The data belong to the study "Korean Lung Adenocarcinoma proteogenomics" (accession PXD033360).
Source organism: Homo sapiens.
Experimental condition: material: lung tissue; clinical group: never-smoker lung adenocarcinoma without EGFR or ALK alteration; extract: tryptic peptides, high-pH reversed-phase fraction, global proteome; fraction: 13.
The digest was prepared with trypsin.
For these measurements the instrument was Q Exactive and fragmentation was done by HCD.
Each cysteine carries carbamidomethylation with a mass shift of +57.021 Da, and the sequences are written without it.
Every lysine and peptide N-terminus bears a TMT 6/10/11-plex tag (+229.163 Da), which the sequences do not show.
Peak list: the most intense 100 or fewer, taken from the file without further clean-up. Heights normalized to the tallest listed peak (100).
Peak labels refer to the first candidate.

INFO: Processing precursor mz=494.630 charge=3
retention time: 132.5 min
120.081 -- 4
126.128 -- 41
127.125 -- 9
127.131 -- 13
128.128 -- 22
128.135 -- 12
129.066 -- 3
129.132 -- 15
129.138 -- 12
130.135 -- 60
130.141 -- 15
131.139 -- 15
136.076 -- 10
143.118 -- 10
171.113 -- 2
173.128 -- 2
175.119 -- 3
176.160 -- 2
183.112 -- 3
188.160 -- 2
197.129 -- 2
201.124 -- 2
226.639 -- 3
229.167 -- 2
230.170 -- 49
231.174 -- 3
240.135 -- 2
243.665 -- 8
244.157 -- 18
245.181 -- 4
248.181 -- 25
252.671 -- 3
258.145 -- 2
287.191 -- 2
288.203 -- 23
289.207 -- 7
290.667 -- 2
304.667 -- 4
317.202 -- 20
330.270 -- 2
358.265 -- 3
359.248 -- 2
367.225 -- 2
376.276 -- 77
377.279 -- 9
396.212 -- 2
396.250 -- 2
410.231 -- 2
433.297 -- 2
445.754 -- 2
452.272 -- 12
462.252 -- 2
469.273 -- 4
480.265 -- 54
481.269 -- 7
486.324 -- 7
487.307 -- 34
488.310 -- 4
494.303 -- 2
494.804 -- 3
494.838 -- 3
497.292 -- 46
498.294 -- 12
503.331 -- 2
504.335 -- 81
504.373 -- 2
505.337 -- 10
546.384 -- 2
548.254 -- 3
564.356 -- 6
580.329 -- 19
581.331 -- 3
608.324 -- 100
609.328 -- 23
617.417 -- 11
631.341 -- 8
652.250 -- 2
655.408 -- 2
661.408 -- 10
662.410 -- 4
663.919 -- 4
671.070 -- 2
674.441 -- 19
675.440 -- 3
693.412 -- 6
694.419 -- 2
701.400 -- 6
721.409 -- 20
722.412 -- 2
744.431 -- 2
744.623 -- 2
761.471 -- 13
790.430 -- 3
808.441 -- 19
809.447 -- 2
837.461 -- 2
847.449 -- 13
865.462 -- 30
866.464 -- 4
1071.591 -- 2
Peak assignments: y1 at 376.276, y2 at 504.335, y2++ at 252.671, y3 at 617.417, y4 at 674.441, y5 at 761.471, b1 at 317.202, b2 at 480.265, b3 at 608.324, b4 at 721.409, b5 at 808.441, b6 at 865.462, y1-H2O at 358.265, y1-NH3 at 359.248, y2-H2O at 486.324, y2-NH3 at 487.307, y2-NH3++ at 244.157, b2-H2O at 462.252, b5-H2O at 790.430, b6-H2O at 847.449, a2 at 452.272, a3 at 580.329, a4 at 693.412, a6 at 837.461, int GL-CO at 143.118, int GL at 171.113, int LS-CO at 173.128, int LS-H2O at 183.112, int LS at 201.124, int LSG-H2O at 240.135, int LSG at 258.145, imm. Y at 136.076, intact tag at 230.170, tag reporter at 126.128, tag reporter at 127.125, tag reporter at 127.131, tag reporter at 128.128, tag reporter at 128.135, tag reporter at 129.132, tag reporter at 129.138, tag reporter at 130.135, tag reporter at 130.141, tag reporter at 131.139, intact tag isotope at 231.174, y1 isotope at 377.279, b2 isotope at 481.269, y2-NH3 isotope at 488.310, y2 isotope at 505.337, a3 isotope at 581.331, b3 isotope at 609.328, y4 isotope at 675.440, a4 isotope at 694.419, b4 isotope at 722.412, b5 isotope at 809.447, b6 isotope at 866.464
Interpretation: SYQLSGLQK
ID confidence: confident
Modifications: only the fixed ones; Calculated mass: 1480.8655 Da; Intensity explained: 80%; Backbone bonds with an ion: 8 of 8; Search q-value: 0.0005; From protein: Lamin-B2 (LMNB2, Q03252); Residues: 318-326; Precursor neutral mass: 1480.868 Da; Cleavage: one end was not made by the enzyme